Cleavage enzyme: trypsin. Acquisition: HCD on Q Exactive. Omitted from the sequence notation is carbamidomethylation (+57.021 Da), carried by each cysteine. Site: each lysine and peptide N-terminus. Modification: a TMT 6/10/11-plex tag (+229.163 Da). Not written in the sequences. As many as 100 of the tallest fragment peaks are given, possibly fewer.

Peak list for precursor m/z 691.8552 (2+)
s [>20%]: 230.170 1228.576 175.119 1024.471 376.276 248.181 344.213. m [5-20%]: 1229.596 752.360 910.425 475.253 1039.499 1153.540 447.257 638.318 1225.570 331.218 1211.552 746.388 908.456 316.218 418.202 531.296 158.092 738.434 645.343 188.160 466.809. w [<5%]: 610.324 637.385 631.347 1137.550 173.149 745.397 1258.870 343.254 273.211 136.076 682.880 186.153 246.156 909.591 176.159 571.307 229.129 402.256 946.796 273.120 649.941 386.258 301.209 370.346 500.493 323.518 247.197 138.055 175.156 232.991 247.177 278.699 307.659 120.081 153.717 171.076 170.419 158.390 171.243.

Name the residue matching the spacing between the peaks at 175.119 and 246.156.
gap=71.037; residue=alanine (A); residue mass=71.037

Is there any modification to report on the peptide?
No, none.

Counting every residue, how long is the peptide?
10 amino acid residues.

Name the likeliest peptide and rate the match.
NMYNTGNIAR [confident, 99%]

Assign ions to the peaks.
136.076 Y immonium
158.092 y1-NH3
175.119 y1
229.129 y2-NH3
230.170 whole tag
246.156 y2
273.120 internal NTG
316.218 a1
344.213 b1
447.257 a2
475.253 b2
610.324 a3
631.347 y6
638.318 b3
745.397 y7
752.360 b4
908.456 y8
910.425 b6
1024.471 b7
1039.499 y9
1137.550 b8